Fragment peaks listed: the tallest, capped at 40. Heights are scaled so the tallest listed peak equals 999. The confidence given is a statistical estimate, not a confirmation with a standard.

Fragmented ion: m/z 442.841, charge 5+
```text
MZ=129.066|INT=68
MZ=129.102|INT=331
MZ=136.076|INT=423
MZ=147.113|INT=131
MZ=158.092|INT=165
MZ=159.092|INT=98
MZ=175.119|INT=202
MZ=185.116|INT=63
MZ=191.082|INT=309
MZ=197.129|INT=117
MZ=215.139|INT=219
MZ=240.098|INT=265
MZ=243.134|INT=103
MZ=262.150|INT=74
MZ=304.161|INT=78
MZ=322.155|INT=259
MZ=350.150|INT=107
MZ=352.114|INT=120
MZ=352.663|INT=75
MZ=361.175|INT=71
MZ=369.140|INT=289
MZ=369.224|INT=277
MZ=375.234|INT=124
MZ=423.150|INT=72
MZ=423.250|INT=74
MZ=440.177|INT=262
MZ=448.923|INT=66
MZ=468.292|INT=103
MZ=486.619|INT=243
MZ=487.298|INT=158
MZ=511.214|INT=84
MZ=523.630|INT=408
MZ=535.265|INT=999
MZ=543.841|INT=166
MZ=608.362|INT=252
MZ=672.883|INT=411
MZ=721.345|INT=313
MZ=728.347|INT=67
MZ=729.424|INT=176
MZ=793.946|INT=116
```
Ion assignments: [(175.119, "y1+ +R"), (304.161, "y2+ +E"), (423.250, "y6++"), (487.298, "y7++ +K"), (543.841, "y8++ +L"), (608.362, "y9++ +E"), (672.883, "y10++ +E"), (448.923, "y10+++"), (729.424, "y11++ +L"), (486.619, "y11+++"), (793.946, "y12++ +E"), (240.098, "b2+ +[-17.0265]-QQ"), (369.140, "b3+ +E"), (440.177, "b4+ +A"), (511.214, "b5+ +A"), (158.092, "y1-NH3+"), (352.114, "b3-NH3+"), (423.150, "b4-NH3+"), (215.139, "internal LE-CO"), (243.134, "internal LE")]
Top candidate: [-17.0265]-QQEAALELEELKKKREER
Confidence in the match: 99%
PTMs: cyclisation to pyroglutamate on the N-terminus; Molecular formula: C94H160N28O33; Calculated mass: 2209.1703 Da; Matched intensity: 44%; From protein: Caldesmon (CALD1, Q05682); Position in protein: 558-575; Species: Homo sapiens; Observed mass: 2209.169 Da; Residues whose order the peaks leave open: Q1-Q2, K13-E16

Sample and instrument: The biological source of the sample is Homo sapiens. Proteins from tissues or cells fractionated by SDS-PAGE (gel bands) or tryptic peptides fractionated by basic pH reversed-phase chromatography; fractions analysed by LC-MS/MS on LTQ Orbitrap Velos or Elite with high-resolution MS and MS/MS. Experimental condition: clinical group: histologically normal; time: fetal; material: gut; extract: basic reversed-phase peptide fractionation; method: basic reversed-phase fractionation, LTQ Orbitrap Elite; fraction: 18. The digestion used trypsin. Fragmentation mode: HCD.